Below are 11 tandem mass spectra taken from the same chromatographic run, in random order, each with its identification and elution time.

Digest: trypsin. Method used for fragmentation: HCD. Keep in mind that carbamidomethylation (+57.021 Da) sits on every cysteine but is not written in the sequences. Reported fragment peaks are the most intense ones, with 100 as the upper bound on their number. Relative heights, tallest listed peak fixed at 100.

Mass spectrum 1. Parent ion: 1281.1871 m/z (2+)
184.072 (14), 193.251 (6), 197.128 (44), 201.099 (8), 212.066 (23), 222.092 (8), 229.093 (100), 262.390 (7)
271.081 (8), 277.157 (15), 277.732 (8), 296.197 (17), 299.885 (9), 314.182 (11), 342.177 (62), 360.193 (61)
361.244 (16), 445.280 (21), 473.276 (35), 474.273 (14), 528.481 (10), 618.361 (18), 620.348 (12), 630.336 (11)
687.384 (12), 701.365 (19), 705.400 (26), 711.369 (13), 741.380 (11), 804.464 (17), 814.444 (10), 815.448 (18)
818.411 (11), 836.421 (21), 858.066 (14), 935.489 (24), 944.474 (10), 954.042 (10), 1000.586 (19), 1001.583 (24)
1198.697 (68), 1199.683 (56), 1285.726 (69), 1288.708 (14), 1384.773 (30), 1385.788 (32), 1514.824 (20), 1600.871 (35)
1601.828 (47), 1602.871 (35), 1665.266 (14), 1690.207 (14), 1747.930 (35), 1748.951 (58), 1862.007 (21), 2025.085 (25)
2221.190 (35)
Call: NNIPVYLFSEVSPTPVVSWATIK (high)
Explained peaks: y3 at 361.244, y5 at 618.361, y6 at 705.400, y7 at 804.464, y9 at 1000.586, y11 at 1198.697, y12 at 1285.726, y13 at 1384.773, y15 at 1600.871, y16 at 1747.930, b2 at 229.093, b3 at 342.177, b6 at 701.365, b7 at 814.444, y6-H2O at 687.384, b2-NH3 at 212.066, b8-NH3 at 944.474, a2 at 201.099, a3 at 314.182, internal-PV at 197.128, internal-YL at 277.157, internal-PVV at 296.197, internal-PVY at 360.193, internal-IPVY at 473.276, internal-PVYLF at 620.348, y13 M+1 at 1385.788
Recorded at 83.7 min

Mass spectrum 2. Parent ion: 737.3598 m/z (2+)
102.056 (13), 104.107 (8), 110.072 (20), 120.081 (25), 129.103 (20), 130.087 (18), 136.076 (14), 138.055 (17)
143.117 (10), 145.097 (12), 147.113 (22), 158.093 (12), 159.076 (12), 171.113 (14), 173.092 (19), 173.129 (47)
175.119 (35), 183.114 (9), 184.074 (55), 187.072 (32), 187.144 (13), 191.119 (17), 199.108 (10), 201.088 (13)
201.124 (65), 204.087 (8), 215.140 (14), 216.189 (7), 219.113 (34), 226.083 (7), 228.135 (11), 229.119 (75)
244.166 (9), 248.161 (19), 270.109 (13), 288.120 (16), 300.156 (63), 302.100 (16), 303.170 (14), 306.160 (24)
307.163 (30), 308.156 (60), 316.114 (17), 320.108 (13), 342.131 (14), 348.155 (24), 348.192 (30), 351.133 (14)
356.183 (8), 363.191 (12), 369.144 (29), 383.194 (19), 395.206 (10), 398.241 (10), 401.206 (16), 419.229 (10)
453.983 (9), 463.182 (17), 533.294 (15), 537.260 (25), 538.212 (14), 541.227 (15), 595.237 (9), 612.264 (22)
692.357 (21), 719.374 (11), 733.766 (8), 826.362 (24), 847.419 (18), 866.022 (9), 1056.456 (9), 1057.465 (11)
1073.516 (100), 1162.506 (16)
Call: IDATPEDAQAVDTK (high)
Explained peaks: y1 at 147.113, y2 at 248.161, y3 at 363.191, y5 at 533.294, y8 at 847.419, y10 at 1073.516, y10²⁺ at 537.260, b2 at 229.119, b3 at 300.156, b4 at 401.206, y1-H2O at 129.103, y1-NH3 at 130.087, b4-H2O at 383.194, a2 at 201.124, internal-DAT-H2O at 270.109, internal-DAT at 288.120, internal-EDA at 316.114, internal-PED at 342.131, internal-PEDAQ at 541.227, internal-PEDAQA at 612.264, immonium E at 102.056
Recorded at 22.8 min

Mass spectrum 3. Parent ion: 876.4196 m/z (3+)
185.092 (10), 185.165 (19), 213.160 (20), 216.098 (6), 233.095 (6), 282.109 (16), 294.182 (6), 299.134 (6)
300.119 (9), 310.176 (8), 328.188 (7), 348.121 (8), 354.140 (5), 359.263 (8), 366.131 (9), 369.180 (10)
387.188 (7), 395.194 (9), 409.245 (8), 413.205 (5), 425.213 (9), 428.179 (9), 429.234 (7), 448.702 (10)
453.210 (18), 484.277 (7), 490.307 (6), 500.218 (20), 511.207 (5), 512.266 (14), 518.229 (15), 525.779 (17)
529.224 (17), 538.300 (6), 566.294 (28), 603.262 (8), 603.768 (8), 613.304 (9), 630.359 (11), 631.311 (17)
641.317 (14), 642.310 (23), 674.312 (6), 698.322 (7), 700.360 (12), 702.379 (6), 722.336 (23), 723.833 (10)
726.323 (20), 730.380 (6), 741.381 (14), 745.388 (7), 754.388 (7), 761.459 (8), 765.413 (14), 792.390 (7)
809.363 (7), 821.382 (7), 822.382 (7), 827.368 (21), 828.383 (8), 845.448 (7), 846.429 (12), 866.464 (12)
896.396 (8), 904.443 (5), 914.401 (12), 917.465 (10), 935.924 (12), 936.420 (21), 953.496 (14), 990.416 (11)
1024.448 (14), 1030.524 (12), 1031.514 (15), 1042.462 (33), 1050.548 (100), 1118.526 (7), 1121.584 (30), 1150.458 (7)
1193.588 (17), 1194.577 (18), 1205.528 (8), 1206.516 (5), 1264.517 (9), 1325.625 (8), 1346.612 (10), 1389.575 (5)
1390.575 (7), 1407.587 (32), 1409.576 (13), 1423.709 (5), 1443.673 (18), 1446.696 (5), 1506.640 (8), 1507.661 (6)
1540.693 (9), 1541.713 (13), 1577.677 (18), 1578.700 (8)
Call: HTDVICTSQYSDVAPSTGGEIVYK (high)
Explained peaks: y2 at 310.176, y3 at 409.245, y7 at 765.413, y8 at 866.464, y9 at 953.496, y10 at 1050.548, y10²⁺ at 525.779, y11 at 1121.584, b3 at 354.140, b4 at 453.210, b5 at 566.294, b6 at 726.323, b7 at 827.368, b8 at 914.401, b9 at 1042.462, b10 at 1205.528, b10²⁺ at 603.262, b12 at 1407.587, b13 at 1506.640, b14 at 1577.677, b7-H2O at 809.363, b8-H2O at 896.396, b8-H2O²⁺ at 448.702, b9-H2O at 1024.448, b12-H2O at 1389.575, b12-NH3 at 1390.575, a4 at 425.213, a5 at 538.300, internal-TGG at 216.098, internal-YSD-H2O at 348.121, internal-YSD at 366.131, internal-PSTGGE at 529.224, b10²⁺ M+1 at 603.768
Apparently also in the isolation window: IVDTMYNATNNELVR, 2+, precursor 876.93. Ions: b2 at 213.160, b3 at 328.188, b4 at 429.234, y5 at 630.359, y7 at 845.448, y9 at 1030.524, y10 at 1193.588
Recorded at 42.8 min

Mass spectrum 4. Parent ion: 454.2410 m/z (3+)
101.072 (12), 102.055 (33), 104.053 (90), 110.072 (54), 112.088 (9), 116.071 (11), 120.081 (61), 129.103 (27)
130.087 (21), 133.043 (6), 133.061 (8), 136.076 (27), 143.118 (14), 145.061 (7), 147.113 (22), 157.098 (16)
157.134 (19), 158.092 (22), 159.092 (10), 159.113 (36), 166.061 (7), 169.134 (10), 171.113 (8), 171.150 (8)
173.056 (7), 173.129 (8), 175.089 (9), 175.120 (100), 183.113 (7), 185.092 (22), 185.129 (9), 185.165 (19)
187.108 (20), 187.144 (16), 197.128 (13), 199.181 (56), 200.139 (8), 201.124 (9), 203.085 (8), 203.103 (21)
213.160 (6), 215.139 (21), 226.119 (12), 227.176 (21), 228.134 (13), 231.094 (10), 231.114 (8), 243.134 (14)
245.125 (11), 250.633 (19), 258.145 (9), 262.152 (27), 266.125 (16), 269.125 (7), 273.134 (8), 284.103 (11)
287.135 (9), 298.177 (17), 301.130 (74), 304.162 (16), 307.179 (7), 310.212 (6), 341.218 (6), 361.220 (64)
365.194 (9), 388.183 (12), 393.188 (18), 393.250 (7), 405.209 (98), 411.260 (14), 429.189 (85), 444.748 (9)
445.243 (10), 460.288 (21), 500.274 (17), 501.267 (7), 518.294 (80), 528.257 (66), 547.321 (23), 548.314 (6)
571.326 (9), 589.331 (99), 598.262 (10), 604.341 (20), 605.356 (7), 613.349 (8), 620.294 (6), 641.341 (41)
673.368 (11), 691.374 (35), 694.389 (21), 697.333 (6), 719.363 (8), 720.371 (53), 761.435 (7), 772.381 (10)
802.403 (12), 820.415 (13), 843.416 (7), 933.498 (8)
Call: YHQVLMALTER (high)
Explained peaks: y1 at 175.120, y2 at 304.162, y3 at 405.209, y4 at 518.294, y5 at 589.331, y6 at 720.371, b2 at 301.130, b3 at 429.189, b4 at 528.257, b5 at 641.341, b6 at 772.381, b7 at 843.416, y1-NH3 at 158.092, y2-NH3 at 287.135, y3-NH3 at 388.183, y4-NH3 at 501.267, y5-H2O at 571.326, a2 at 273.134, a5 at 613.349, internal-AL-CO at 157.134, internal-MA-CO at 175.089, internal-AL at 185.129, internal-VL-CO at 185.165, internal-LT-CO at 187.144, internal-LT-H2O at 197.128, internal-QV-CO at 200.139, internal-MA at 203.085, internal-VL at 213.160, internal-LT at 215.139, internal-QV at 228.134, internal-HQ at 266.125, internal-QVL at 341.218, internal-HQV at 365.194, immonium Q at 101.072, immonium E at 102.055, immonium M at 104.053, immonium H at 110.072, immonium R-NH3 at 112.088, immonium Y at 136.076
Apparently also in the isolation window: LITTLESGSVVSR, 3+, precursor 454.59. Ions: b2 at 227.176, y2 at 262.152, y3 at 361.220, y4 at 460.288, y5 at 547.321, y6 at 604.341, y7 at 691.374, y8 at 820.415, y9 at 933.498
Recorded at 37.4 min

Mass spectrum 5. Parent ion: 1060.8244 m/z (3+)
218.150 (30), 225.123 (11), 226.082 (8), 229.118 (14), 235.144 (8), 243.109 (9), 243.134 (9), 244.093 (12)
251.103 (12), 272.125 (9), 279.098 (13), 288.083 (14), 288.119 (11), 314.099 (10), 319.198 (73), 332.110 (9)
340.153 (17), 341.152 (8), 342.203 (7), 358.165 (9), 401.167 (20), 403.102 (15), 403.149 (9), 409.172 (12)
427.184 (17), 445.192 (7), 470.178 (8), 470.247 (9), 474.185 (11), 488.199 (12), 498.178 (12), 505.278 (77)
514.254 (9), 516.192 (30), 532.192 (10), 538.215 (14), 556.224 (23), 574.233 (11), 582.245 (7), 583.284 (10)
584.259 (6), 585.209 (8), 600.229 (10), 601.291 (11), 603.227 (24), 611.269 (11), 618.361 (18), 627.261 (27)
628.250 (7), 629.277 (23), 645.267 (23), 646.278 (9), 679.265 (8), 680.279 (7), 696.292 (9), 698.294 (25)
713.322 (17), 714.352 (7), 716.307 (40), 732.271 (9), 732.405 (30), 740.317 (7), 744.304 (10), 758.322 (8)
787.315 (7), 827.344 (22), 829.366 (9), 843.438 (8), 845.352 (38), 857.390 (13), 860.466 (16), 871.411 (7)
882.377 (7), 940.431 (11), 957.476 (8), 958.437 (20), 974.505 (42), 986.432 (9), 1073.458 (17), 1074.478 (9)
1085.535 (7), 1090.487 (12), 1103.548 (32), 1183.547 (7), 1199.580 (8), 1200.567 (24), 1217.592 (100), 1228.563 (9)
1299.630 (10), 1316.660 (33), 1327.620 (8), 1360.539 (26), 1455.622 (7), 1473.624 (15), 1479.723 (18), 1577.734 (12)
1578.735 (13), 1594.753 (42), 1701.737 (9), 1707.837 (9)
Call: EIDSEAAELDGDDLIDYVNENQNLWTAK (high)
Explained peaks: y2 at 218.150, y3 at 319.198, y4 at 505.278, y5 at 618.361, y6 at 732.405, y7 at 860.466, y8 at 974.505, y9 at 1103.548, y10 at 1217.592, y11 at 1316.660, y12 at 1479.723, y13 at 1594.753, y14 at 1707.837, b2 at 243.134, b3 at 358.165, b4 at 445.192, b5 at 574.233, b6 at 645.267, b7 at 716.307, b8 at 845.352, b9 at 958.437, b10 at 1073.458, b13 at 1360.539, b14 at 1473.624, b16 at 1701.737, y7-NH3 at 843.438, y8-NH3 at 957.476, y9-H2O at 1085.535, y10-H2O at 1199.580, y10-NH3 at 1200.567, y11-NH3 at 1299.630, y13-NH3 at 1577.734, b2-H2O at 225.123, b3-H2O at 340.153, b4-H2O at 427.184, b5-H2O at 556.224, b6-H2O at 627.261, b7-H2O at 698.294, b8-H2O at 827.344, b9-H2O at 940.431, b14-H2O at 1455.622, internal-NE-H2O at 226.082, internal-ID at 229.118, internal-NQ at 243.109, internal-NE at 244.093, internal-DY-CO at 251.103, internal-EAA at 272.125, internal-DY at 279.098, internal-DGD at 288.083, internal-SEA at 288.119, internal-DSE-H2O at 314.099, internal-DSE at 332.110, internal-DLI at 342.203, internal-EAAE at 401.167, internal-DSEA at 403.149, y13-NH3 M+1 at 1578.735
Recorded at 82.2 min

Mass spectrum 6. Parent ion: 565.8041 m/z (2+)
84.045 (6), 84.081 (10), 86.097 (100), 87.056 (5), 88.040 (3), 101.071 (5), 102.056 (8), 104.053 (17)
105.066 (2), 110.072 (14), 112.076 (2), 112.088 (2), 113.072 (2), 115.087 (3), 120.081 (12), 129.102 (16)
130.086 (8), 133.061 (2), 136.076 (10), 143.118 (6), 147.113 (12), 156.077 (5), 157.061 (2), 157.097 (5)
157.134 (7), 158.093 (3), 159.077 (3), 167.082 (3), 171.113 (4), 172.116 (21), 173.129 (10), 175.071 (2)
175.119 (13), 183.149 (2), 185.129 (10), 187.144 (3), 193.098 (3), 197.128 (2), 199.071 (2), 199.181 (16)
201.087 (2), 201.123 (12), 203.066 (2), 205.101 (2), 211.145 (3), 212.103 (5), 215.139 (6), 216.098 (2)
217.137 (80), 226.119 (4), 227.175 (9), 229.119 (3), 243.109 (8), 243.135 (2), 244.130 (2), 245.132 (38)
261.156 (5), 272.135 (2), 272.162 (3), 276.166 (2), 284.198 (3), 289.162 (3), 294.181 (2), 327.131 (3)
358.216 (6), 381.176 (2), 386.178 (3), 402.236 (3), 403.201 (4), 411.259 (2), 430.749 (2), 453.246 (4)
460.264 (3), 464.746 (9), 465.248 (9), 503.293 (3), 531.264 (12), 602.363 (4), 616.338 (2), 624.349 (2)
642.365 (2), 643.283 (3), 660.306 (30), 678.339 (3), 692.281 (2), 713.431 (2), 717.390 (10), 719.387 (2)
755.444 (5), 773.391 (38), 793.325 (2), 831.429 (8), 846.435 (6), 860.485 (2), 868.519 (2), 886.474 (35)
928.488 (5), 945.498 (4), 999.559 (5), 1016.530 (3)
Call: MIILEQNNR (high)
Explained peaks: y1 at 175.119, y2 at 289.162, y3 at 403.201, y4 at 531.264, y5 at 660.306, y6 at 773.391, y7 at 886.474, y8 at 999.559, b2 at 245.132, b3 at 358.216, y1-NH3 at 158.093, y2-NH3 at 272.135, y3-NH3 at 386.178, y5-NH3 at 643.283, a2 at 217.137, internal-II-CO at 199.181, internal-LE-CO at 215.139, internal-II at 227.175, internal-QN at 243.109, internal-LE at 243.135, immonium E-H2O at 84.045, immonium L/I at 86.097, immonium N at 87.056, immonium Q at 101.071, immonium E at 102.056, immonium M at 104.053, immonium R-NH3 at 112.088
Apparently also in the isolation window: LSPNDVNITR, 2+, precursor 564.81. Ions: b2 at 201.123, y2 at 276.166, y4 at 503.293, y5 at 602.363, y6 at 717.390, y7 at 831.429, y8 at 928.488
Recorded at 30.2 min

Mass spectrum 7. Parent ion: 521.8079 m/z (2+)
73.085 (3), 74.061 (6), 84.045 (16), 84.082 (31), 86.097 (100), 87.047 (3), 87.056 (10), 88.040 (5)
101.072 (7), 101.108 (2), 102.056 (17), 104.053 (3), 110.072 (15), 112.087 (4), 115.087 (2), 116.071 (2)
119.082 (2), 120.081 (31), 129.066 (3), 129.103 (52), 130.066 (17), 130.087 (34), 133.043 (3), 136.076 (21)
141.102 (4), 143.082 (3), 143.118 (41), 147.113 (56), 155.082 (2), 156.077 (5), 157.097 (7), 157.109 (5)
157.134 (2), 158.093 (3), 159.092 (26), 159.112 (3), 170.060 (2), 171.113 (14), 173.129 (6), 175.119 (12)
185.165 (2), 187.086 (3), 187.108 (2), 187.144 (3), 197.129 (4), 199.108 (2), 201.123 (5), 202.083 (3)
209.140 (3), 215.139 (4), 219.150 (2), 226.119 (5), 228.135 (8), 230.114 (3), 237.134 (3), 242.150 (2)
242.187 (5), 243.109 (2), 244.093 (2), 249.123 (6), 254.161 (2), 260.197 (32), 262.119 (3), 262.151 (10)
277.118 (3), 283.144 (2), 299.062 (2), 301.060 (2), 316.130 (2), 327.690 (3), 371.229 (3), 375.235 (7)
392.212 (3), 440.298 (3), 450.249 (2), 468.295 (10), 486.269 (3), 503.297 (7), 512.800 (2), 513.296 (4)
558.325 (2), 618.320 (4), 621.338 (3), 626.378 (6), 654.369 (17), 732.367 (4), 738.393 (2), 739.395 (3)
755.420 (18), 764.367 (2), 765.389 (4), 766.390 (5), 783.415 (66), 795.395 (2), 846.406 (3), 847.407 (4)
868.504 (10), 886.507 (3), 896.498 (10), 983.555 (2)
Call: RPTLWEIK (high)
Explained peaks: y1 at 147.113, y2 at 260.197, y7 at 886.507, b2 at 254.161, b4 at 468.295, b5 at 654.369, b5²⁺ at 327.690, b6 at 783.415, b6²⁺ at 392.212, b7 at 896.498, y1-H2O at 129.103, y1-NH3 at 130.087, y2-H2O at 242.187, y3-H2O at 371.229, b2-NH3 at 237.134, b6-NH3 at 766.390, a4 at 440.298, a5 at 626.378, a6 at 755.420, a7 at 868.504, precursor-H2O²⁺ at 512.800, precursor-NH3²⁺ at 513.296, internal-PT-CO at 171.113, internal-TL-CO at 187.144, internal-TL-H2O at 197.129, internal-PT at 199.108, internal-TL at 215.139, internal-WE at 316.130, immonium T at 74.061, immonium E-H2O at 84.045, immonium K-NH3 at 84.082, immonium L/I at 86.097, immonium K at 101.108, immonium E at 102.056, immonium R-NH3 at 112.087, immonium W at 159.092
Recorded at 33.8 min

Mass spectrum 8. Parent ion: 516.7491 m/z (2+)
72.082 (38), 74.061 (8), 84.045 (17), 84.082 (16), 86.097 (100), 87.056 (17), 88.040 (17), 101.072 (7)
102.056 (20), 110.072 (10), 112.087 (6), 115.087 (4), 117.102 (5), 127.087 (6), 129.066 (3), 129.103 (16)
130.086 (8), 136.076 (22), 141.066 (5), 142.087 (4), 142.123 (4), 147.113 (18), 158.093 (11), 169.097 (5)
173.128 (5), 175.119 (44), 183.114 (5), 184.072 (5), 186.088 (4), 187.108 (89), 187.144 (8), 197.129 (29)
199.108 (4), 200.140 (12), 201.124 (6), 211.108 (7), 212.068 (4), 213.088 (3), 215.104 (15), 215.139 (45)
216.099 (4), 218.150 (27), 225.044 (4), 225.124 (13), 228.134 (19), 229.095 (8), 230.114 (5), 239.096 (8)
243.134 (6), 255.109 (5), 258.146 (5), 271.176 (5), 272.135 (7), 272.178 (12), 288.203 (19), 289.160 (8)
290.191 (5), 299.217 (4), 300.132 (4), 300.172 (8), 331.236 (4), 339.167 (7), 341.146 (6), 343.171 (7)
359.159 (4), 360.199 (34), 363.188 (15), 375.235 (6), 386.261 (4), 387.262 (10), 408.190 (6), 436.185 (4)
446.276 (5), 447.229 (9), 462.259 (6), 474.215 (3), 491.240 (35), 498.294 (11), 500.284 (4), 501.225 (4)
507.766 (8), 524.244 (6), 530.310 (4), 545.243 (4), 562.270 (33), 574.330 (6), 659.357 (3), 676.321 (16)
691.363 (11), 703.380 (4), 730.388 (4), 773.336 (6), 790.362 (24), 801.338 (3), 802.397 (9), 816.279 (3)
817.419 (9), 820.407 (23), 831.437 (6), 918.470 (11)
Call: ELNNAMANR (high)
Explained peaks: y1 at 175.119, y2 at 289.160, y3 at 360.199, y4 at 491.240, y6 at 676.321, y7 at 790.362, b2 at 243.134, y1-NH3 at 158.093, y2-NH3 at 272.135, y3-NH3 at 343.171, y4-NH3 at 474.215, y7-NH3 at 773.336, b2-H2O at 225.124, b3-H2O at 339.167, b5-H2O at 524.244, a1 at 102.056, a2 at 215.139, internal-NNA at 300.132, immonium E-H2O at 84.045, immonium L/I at 86.097, immonium N at 87.056, immonium R-NH3 at 112.087
Recorded at 13.6 min

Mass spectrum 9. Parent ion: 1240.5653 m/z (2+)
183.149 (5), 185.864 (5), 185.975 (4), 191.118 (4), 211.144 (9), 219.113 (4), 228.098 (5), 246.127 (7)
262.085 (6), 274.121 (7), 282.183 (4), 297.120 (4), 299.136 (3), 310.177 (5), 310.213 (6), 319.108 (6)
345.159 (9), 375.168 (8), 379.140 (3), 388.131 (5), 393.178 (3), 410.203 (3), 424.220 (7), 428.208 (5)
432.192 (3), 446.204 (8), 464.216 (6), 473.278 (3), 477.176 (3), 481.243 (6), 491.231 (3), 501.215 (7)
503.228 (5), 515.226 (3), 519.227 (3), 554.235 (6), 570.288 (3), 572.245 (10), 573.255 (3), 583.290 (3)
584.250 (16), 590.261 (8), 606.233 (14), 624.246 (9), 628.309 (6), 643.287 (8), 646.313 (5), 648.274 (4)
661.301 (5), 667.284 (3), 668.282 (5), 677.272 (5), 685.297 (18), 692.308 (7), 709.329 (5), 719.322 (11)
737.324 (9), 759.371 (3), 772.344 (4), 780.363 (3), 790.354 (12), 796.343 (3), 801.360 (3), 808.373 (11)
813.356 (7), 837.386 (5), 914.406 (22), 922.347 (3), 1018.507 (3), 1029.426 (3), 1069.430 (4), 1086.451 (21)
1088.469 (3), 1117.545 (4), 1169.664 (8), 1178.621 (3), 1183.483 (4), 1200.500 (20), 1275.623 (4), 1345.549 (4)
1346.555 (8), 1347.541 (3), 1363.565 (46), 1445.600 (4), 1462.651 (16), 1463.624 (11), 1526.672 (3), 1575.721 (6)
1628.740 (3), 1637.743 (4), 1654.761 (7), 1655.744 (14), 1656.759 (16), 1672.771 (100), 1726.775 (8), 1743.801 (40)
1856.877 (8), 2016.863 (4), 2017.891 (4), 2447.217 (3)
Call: AFSGTCIAPLVYNGDTQTCNYK (high)
Explained peaks: y2 at 310.177, y3 at 424.220, y4 at 584.250, y5 at 685.297, y6 at 813.356, y7 at 914.406, y8 at 1029.426, y9 at 1086.451, y10 at 1200.500, y11 at 1363.565, y13 at 1575.721, y14 at 1672.771, y15 at 1743.801, y16 at 1856.877, b2 at 219.113, b5 at 464.216, b6 at 624.246, b7 at 737.324, b8 at 808.373, b10 at 1018.507, y5-H2O at 667.284, y5-NH3 at 668.282, y9-NH3 at 1069.430, y10-NH3 at 1183.483, y11-H2O at 1345.549, y12-NH3 at 1445.600, y14-H2O at 1654.761, y14-NH3 at 1655.744, y15-NH3 at 1726.775, b4-H2O at 345.159, b5-H2O at 446.204, b6-H2O at 606.233, b7-H2O at 719.322, b8-H2O at 790.354, a2 at 191.118, internal-PL-CO at 183.149, internal-PL at 211.144, internal-CI-CO at 246.127, internal-TC at 262.085, internal-CI at 274.121, internal-IAP at 282.183, internal-PLV at 310.213, internal-GTC at 319.108, internal-TCI at 375.168, internal-FSGT at 393.178, internal-GTCI at 432.192, internal-PLVY at 473.278, y14-NH3 M+1 at 1656.759
Recorded at 52.5 min

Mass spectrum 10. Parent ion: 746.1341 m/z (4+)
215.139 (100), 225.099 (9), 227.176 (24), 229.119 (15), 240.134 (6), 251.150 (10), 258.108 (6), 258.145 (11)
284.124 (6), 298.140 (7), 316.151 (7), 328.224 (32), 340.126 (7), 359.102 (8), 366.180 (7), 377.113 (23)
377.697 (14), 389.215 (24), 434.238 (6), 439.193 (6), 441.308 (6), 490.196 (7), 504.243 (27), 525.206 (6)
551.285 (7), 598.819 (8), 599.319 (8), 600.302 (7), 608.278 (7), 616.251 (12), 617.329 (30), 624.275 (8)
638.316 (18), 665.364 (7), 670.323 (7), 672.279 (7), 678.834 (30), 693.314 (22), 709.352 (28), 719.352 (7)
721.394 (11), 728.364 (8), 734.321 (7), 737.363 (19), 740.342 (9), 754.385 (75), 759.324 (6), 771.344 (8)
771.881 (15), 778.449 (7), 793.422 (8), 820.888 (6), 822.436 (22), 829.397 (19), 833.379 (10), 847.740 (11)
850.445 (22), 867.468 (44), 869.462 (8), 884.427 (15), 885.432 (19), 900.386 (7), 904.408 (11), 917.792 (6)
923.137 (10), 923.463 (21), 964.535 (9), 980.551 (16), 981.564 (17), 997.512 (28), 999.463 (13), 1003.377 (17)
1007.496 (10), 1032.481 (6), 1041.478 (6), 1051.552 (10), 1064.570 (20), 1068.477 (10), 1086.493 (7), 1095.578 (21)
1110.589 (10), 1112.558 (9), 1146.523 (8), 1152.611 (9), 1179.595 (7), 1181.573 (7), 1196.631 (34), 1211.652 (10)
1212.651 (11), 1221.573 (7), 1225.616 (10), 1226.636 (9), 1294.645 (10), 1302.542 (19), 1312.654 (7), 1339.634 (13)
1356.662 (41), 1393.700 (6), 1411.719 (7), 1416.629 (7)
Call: TLLIVSHDQGFLDSVCTDIIHLDNQK (high)
Explained peaks: y3 at 389.215, y4 at 504.243, y5 at 617.329, y6 at 754.385, y6²⁺ at 377.697, y7 at 867.468, y7²⁺ at 434.238, y8 at 980.551, y9 at 1095.578, y10 at 1196.631, y10²⁺ at 598.819, y11 at 1356.662, y11²⁺ at 678.834, y12²⁺ at 728.364, y13²⁺ at 771.881, y14²⁺ at 829.397, y21²⁺ at 1221.573, y22³⁺ at 847.740, y23³⁺ at 885.432, y24³⁺ at 923.137, b2 at 215.139, b3 at 328.224, b4 at 441.308, b10 at 1064.570, b11 at 1211.652, y2-NH3 at 258.145, y5-H2O at 599.319, y5-NH3 at 600.302, y6-NH3 at 737.363, y7-NH3 at 850.445, y10-NH3 at 1179.595, y11-NH3 at 1339.634, y11-NH3²⁺ at 670.323, y14-NH3²⁺ at 820.888, internal-SH at 225.099, internal-LL at 227.176, internal-LD at 229.119, internal-IH at 251.150, internal-LDS-H2O at 298.140, internal-LDS at 316.151, internal-SHD at 340.126, internal-CTD-H2O at 359.102, internal-HLD at 366.180, internal-CTD at 377.113, internal-VSHD at 439.193, internal-CTDI at 490.196, y24³⁺ M+1 at 923.463, b11 M+1 at 1212.651
Apparently also in the isolation window: KGEADEEEDLDALLASFQEK, 3+, precursor 746.36. Ions: y4 at 551.285, y5 at 638.316, y6 at 709.352, y7 at 822.436, b12 at 1302.542
Recorded at 75.7 min

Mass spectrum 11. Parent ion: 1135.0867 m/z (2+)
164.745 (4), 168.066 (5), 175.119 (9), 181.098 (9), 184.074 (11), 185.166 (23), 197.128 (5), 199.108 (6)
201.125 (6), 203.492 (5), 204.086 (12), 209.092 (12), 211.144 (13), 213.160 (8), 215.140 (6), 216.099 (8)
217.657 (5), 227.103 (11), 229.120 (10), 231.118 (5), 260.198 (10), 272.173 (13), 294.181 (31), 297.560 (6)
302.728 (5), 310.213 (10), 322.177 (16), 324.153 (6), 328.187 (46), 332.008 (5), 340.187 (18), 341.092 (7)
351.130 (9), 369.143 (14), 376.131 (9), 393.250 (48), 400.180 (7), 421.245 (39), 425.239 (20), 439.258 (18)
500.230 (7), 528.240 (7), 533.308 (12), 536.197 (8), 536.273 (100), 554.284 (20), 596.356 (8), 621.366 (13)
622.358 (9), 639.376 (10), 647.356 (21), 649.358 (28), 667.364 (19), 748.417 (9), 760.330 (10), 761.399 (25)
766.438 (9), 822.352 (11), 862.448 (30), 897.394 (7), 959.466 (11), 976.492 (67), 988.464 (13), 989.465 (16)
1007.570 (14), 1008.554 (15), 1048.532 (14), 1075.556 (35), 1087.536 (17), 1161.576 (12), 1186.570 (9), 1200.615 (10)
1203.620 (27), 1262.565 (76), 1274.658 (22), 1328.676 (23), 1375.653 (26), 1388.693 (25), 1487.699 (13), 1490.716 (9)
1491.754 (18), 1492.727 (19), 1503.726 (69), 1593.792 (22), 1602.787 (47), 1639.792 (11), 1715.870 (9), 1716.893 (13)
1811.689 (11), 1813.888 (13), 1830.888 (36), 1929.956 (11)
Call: EPLVDIVDNAQVNTNNCLLK (high)
Explained peaks: y2 at 260.198, y4 at 533.308, y5 at 647.356, y6 at 761.399, y7 at 862.448, y8 at 976.492, y9 at 1075.556, y10 at 1203.620, y11 at 1274.658, y12 at 1388.693, y13 at 1503.726, y14 at 1602.787, y15 at 1715.870, y16 at 1830.888, y17 at 1929.956, b2 at 227.103, b3 at 340.187, b4 at 439.258, b5 at 554.284, b6 at 667.364, b7 at 766.438, y8-NH3 at 959.466, y16-NH3 at 1813.888, b2-H2O at 209.092, b3-H2O at 322.177, b4-H2O at 421.245, b5-H2O at 536.273, b6-H2O at 649.358, b7-H2O at 748.417, b10-H2O at 1048.532, b14-NH3 at 1491.754, a2 at 199.108, a6 at 639.376, internal-LV-CO at 185.166, internal-DI-CO at 201.125, internal-PL at 211.144, internal-LV at 213.160, internal-NT at 216.099, internal-DI at 229.120, internal-PLV at 310.213, internal-LVD at 328.187, internal-PLVD at 425.239
Recorded at 64.4 min